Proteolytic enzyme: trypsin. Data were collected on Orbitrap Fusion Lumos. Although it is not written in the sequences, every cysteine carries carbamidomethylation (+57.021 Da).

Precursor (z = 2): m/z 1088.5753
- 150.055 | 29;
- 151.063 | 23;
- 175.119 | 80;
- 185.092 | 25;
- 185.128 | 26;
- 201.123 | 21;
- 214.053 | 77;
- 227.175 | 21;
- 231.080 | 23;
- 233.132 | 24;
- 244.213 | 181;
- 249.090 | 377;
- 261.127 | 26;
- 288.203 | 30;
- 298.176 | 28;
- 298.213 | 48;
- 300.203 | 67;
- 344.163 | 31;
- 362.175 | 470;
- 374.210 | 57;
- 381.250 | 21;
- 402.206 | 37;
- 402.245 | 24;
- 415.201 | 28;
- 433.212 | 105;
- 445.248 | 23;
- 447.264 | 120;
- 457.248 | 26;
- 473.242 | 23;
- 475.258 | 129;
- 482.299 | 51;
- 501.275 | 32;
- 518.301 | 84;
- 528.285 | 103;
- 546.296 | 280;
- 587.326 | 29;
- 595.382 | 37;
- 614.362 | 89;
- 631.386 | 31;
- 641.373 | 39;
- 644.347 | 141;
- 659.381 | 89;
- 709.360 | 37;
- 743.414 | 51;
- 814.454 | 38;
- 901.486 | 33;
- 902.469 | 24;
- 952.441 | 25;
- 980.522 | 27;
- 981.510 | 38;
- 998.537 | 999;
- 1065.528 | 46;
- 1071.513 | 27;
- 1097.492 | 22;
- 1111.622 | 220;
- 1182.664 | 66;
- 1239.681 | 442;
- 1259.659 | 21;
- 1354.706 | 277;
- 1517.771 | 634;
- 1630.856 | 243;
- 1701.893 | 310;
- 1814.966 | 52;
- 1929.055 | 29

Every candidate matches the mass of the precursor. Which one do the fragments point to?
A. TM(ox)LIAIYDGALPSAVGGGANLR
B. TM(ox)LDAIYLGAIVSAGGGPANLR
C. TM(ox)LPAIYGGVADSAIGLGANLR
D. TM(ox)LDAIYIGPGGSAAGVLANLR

A, i.e. TM(ox)LIAIYDGALPSAVGGGANLR. In terms of matched b and y ions, the counts are 23 for A, 11 for B, 6 for C and 8 for D.

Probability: 0.99
Interpreted peaks:
| m/z | ion |
|---|---|
| 175.119 | y1 |
| 185.092 | b2-64 |
| 185.128 | int IA |
| 227.175 | int LI |
| 231.080 | b2-18 |
| 233.132 | int M(ox)L-28 |
| 249.090 | b2 |
| 261.127 | int M(ox)L |
| 288.203 | y2 |
| 298.176 | b3-64 |
| 298.213 | int LIA |
| 344.163 | b3-18 |
| 362.175 | b3 |
| 374.210 | int M(ox)LI |
| 402.245 | y3 |
| 445.248 | int M(ox)LIA |
| 447.264 | a4 |
| 457.248 | b4-18 |
| 475.258 | b4 |
| 482.299 | b5-64 |
| 518.301 | a5 |
| 528.285 | b5-18 |
| 546.296 | b5 |
| 587.326 | y6 |
| 595.382 | b6-64 |
| 631.386 | a6 |
| 641.373 | b6-18 |
| 644.347 | y7 |
| 659.381 | b6 |
| 743.414 | y8 |
| 814.454 | y9 |
| 901.486 | y10 |
| 980.522 | y11-18 |
| 981.510 | y11-17 |
| 998.537 | y11 |
| 1065.528 | b10 |
| 1111.622 | y12 |
| 1182.664 | y13 |
| 1239.681 | y14 |
| 1354.706 | y15 |
| 1517.771 | y16 |
| 1630.856 | y17 |
| 1701.893 | y18 |
| 1814.966 | y19 |